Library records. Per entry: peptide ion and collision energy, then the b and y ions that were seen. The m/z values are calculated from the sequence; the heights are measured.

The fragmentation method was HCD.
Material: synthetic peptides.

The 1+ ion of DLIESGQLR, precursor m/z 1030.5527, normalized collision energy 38
[175.12:93] "y1+"
[229.12:86] "b2+"
[288.20:22] "y2+"
[342.20:50] "b3+"
[471.24:17] "b4+"
[473.28:16] "y4+"
[560.32:71] "y5+"
[915.53:100] "y8+"

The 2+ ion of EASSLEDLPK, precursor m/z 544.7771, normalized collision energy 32
[147.11:64] "y1+"
[201.09:41] "b2+"
[244.17:100] "y2+"
[357.25:20] "y3+"
[357.71:10] "y6++"
[472.28:22] "y4+"
[480.26:13] "y9++"
[601.32:61] "y5+"
[714.40:56] "y6+"
[801.44:32] "y7+"
[888.47:42] "y8+"

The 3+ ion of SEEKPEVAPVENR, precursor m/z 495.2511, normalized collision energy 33
[175.12:5] "y1+"
[217.08:16] "b2+"
[259.14:1] "y4++"
[286.14:1] "b5++"
[289.16:17] "y2+"
[307.67:66] "y5++"
[343.19:4] "y6++"
[346.12:5] "b3+"
[350.66:2] "b6++"
[400.20:5] "b7++"
[418.20:25] "y3+"
[435.71:1] "b8++"
[457.24:1] "y8++"
[474.22:3] "b4+"
[484.24:3] "b9++"
[505.77:4] "y9++"
[517.27:28] "y4+"
[569.81:1] "y10++"
[571.27:1] "b5+"
[598.30:1] "b11++"
[614.33:100] "y5+"
[634.34:1] "y11++"
[685.36:9] "y6+"
[698.86:1] "y12++"
[700.31:16] "b6+"
[784.43:2] "y7+"
[799.38:17] "b7+"
[870.42:6] "b8+"
[913.47:1] "y8+"
[1010.53:4] "y9+"

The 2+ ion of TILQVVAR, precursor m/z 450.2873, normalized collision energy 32
[175.12:13] "y1+"
[215.14:40] "b2+"
[246.16:5] "y2+"
[286.68:1] "y5++"
[328.22:2] "b3+"
[343.22:2] "y6++"
[345.22:13] "y3+"
[444.29:38] "y4+"
[456.28:1] "b4+"
[572.35:42] "y5+"
[685.44:100] "y6+"
[798.52:2] "y7+"

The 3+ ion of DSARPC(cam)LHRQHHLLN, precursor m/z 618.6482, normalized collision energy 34
[133.06:11] "y1+"
[203.07:2] "b2+"
[246.14:5] "y2+"
[359.23:1] "y3+"
[430.20:3] "b4+"
[469.22:1] "b8++"
[496.29:3] "y4+"
[547.27:5] "b9++"
[611.30:7] "b10++"
[633.35:1] "y5+"
[679.83:100] "b11++"
[712.87:2] "y11++"
[748.36:54] "b12++"
[790.92:8] "y12++"
[800.37:2] "b7+"
[804.90:8] "b13++"

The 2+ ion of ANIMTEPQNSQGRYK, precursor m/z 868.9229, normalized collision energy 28
[147.11:5] "y1+"
[186.09:22] "b2+"
[299.17:42] "b3+"
[654.32:13] "y11++"
[660.30:16] "b6+"
[719.84:29] "y12++"
[776.38:17] "y13++"
[852.43:10] "y7+"
[1077.54:100] "y9+"
[1206.59:14] "y10+"
[1307.63:29] "y11+"
[1438.67:10] "y12+"

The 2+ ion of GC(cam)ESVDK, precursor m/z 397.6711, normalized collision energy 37
[147.11:95] "y1+"
[218.06:19] "b2+"
[262.14:100] "y2+"
[361.21:16] "y3+"
[448.24:29] "y4+"
[577.28:20] "y5+"

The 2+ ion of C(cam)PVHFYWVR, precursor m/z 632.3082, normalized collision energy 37
[175.12:53] "y1+"
[258.09:12] "b2+"
[274.19:7] "y2+"
[357.16:59] "b3+"
[454.23:51] "y6++"
[460.27:15] "y3+"
[494.22:8] "b4+"
[503.77:4] "y7++"
[552.29:6] "y8++"
[623.33:59] "y4+"
[641.29:4] "b5+"
[770.40:100] "y5+"
[804.35:3] "b6+"
[907.46:92] "y6+"
[1006.53:33] "y7+"
[1103.58:9] "y8+"

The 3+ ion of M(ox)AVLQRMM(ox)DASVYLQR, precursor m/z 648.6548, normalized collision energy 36
[175.12:55] "y1+"
[219.08:100] "b2+"
[303.18:15] "y2+"
[318.15:87] "b3+"
[416.26:26] "y3+"
[579.32:73] "y4+"
[678.39:29] "y5+"
[693.34:24] "y11++"
[715.39:5] "b6+"
[757.37:36] "y12++"
[765.43:66] "y6+"
[813.91:94] "y13++"
[836.46:91] "y7+"
[863.44:59] "y14++"
[898.96:8] "y15++"
[951.49:27] "y8+"
[1098.52:5] "y9+"

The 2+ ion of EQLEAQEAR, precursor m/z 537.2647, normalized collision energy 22
[175.12:10] "y1+"
[246.16:22] "y2+"
[252.13:1] "y4++"
[258.11:42] "b2+"
[287.65:1] "y5++"
[352.17:2] "y6++"
[371.19:10] "b3+"
[375.20:38] "y3+"
[408.71:39] "y7++"
[472.74:4] "y8++"
[500.24:5] "b4+"
[503.26:51] "y4+"
[571.27:3] "b5+"
[574.29:100] "y5+"
[699.33:1] "b6+"
[703.34:60] "y6+"
[816.42:49] "y7+"
[828.37:1] "b7+"
[899.41:1] "b8+"
[944.48:1] "y8+"